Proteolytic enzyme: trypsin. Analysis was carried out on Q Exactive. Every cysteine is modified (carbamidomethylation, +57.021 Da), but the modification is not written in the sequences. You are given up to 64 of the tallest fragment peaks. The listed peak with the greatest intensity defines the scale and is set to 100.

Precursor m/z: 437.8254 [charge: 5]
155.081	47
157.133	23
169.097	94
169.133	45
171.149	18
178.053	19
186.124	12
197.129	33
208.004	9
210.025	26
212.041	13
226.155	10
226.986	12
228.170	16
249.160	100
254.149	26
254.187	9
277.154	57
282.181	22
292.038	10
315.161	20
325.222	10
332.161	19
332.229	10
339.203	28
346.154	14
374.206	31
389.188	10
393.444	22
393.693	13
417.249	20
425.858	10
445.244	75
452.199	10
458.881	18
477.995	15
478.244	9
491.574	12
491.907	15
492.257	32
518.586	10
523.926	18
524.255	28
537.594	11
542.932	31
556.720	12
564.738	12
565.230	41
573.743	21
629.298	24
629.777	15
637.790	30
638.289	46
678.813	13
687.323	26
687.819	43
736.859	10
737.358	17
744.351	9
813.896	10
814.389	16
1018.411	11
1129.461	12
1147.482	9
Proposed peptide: YLPAIGPVVKQDCNHCGKK isolated at M+1 (highly likely, 85%); alternatively anything else (less likely, 15%)
PTMs: only the fixed ones
Formula: C95H154N28O27S2
Calculated mass: 2183.0980 Da
Bonds covered: 14 of 18
Stretches of unproven order: Y1-L2, C13-N14, G17-K19
Explained peaks: 249.160 a2; 254.149 internal-GPV; 277.154 b2; 282.181 internal-LPA; 315.161 y5++; 332.229 y3; 339.203 internal-PAIG; 346.154 internal-CGK; 374.206 b3; 417.249 a4; 445.244 b4; 452.199 y7++; 491.574 y12+++; 491.907 y12+++ 13C; 492.257 y4; 523.926 y13+++; 524.255 y13+++ 13C; 542.932 y14+++; 564.738 y9-H2O++; 565.230 y9-NH3++; 573.743 y9++; 637.790 y10++; 638.289 y10++ 13C; 678.813 y11-NH3++; 687.323 y11++; 687.819 y11++ 13C; 736.859 y12++; 737.358 y12++ 13C; 813.896 y14++; 1018.411 y8